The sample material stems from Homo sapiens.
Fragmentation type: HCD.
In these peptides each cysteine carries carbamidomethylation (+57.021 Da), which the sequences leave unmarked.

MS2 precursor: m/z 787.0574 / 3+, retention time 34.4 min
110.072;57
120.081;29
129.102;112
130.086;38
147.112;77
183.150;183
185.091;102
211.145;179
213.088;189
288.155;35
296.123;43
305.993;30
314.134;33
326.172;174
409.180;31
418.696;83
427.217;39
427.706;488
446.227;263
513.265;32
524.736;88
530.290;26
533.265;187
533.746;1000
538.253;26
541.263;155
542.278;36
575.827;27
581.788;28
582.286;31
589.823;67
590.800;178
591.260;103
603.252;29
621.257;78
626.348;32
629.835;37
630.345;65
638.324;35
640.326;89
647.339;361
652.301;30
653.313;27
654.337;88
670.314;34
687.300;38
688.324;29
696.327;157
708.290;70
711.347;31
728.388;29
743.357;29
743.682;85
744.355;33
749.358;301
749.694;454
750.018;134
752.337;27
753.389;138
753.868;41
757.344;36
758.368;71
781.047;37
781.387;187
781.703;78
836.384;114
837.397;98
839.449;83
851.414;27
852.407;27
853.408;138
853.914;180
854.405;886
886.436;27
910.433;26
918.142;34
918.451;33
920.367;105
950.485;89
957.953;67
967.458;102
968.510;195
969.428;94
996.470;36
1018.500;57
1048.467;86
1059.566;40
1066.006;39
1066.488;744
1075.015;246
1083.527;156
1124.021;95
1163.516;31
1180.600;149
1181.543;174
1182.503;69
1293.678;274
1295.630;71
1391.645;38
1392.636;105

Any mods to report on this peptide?
None.

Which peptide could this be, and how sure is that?
LPSENLGKEPLDPDPSHSPSDK
P(correct): 0.99

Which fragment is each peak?
| m/z | ion |
|---|---|
| 147.11 | y1+ |
| 446.23 | y4+ |
| 533.27 | y5+ |
| 670.31 | y6+ |
| 757.34 | y7+ |
| 854.41 | y8+ |
| 427.71 | y8++ |
| 969.43 | y9+ |
| 1066.49 | y10+ |
| 533.75 | y10++ |
| 591.26 | y11++ |
| 1391.65 | y13+ |
| 696.33 | y13++ |
| 853.41 | y16++ |
| 1075.02 | y20++ |
| 749.36 | y21+++ |
| 211.15 | b2+ |
| 427.22 | b4+ |
| 541.26 | b5+ |
| 654.34 | b6+ |
| 968.51 | b9+ |
| 589.82 | b11++ |
| 1293.68 | b12+ |
| 647.34 | b12++ |
| 753.39 | b14++ |
| 129.10 | y1-H2O+ |
| 130.09 | y1-NH3+ |
| 652.30 | y6-H2O+ |
| 836.38 | y8-H2O+ |
| 418.70 | y8-H2O++ |
| 1048.47 | y10-H2O+ |
| 524.74 | y10-H2O++ |
| 1163.52 | y11-H2O+ |
| 752.34 | y14-NH3++ |
| 957.95 | y18-H2O++ |
| 1066.01 | y20-H2O++ |
| 950.49 | b9-H2O+ |
| 638.32 | b12-H2O++ |
| 183.15 | a2+ |
| 513.27 | a5+ |
| 626.35 | a6+ |
| 781.05 | p-H2O+++ |
| 781.39 | p-NH3+++ |
| 185.09 | internal PS |
| 213.09 | internal DP |
| 296.12 | internal PSE-H2O |
| 314.13 | internal PSE |
| 326.17 | internal PLD |
| 538.25 | internal PLDPD |
| 110.07 | immonium H |
| 749.69 | y21+++ iso1 |
| 853.91 | y16++ iso1 |